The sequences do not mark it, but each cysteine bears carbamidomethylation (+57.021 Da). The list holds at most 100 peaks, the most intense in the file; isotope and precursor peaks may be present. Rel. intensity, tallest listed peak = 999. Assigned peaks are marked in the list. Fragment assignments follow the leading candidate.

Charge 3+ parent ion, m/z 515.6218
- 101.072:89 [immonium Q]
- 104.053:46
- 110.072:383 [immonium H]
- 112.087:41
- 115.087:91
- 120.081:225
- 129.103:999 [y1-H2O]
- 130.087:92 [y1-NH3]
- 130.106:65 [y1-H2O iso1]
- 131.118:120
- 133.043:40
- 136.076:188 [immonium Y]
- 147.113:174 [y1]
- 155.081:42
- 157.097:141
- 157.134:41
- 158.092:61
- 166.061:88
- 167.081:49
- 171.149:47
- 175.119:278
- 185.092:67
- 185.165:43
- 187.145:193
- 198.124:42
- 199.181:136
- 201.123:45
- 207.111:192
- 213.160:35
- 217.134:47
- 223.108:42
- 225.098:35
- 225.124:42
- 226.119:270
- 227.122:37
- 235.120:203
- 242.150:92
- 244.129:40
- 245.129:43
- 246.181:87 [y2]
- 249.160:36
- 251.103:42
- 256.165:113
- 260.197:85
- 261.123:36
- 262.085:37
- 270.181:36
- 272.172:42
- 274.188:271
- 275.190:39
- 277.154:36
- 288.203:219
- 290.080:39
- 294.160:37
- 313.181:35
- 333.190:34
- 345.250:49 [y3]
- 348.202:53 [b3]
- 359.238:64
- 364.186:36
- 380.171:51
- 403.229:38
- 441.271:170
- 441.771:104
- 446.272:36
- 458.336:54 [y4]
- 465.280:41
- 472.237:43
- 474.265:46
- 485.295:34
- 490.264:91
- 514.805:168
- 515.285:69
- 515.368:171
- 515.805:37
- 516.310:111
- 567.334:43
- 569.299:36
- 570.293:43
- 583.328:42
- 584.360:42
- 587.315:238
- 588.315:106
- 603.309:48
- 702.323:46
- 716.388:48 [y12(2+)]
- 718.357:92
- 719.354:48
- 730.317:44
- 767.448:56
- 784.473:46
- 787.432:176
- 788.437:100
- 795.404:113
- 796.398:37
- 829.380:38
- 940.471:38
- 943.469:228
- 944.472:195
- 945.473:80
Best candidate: LPHPYQTSYLVVK, 90%
Modifications: none; Formula: C74H113N17O19; Precursor error: +2.4 ppm; Explained intensity: 24%; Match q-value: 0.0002

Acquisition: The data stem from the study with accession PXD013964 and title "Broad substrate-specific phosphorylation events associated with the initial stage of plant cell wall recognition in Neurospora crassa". The sample analysed here came from Neurospora crassa. Cleavage enzyme: trypsin. What were the spectra measured on? Q Exactive.